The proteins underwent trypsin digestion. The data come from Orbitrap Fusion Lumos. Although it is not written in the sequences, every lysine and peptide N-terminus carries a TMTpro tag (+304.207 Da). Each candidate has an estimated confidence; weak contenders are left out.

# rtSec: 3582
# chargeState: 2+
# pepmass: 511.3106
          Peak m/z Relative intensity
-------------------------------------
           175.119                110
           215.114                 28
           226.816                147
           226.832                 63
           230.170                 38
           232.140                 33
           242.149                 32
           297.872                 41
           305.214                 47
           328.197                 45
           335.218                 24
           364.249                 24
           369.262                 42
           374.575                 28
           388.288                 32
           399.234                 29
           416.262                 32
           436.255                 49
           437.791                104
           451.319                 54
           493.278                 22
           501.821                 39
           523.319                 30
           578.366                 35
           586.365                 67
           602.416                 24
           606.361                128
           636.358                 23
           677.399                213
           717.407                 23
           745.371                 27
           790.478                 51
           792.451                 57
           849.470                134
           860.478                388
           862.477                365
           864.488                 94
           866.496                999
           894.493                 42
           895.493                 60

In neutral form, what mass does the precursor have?
Result 1020.607 Da; calc: (m/z − 1.00728) × 2.

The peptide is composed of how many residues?
The peptide is 7 residues long.

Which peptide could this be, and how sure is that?
MGLALGR (99%)

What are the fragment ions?
- y1, 175.119
- y2, 232.140
- y4, 416.262
- y6, 586.365
- b1, 436.255
- b2, 493.278
- b3, 606.361
- b4, 677.399
- b5, 790.478
- y2-NH3, 215.114
- y3-NH3, 328.197
- y4-NH3, 399.234
- a3, 578.366
- GLA internal, 242.149
- tag ion, 305.214

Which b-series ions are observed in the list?
b1, b2, b3, b4 and b5.

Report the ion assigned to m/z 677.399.
m/z 677.399, ion b4, the first 4 residues (MGLA), charge 1+.

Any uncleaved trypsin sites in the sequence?
No missed sites.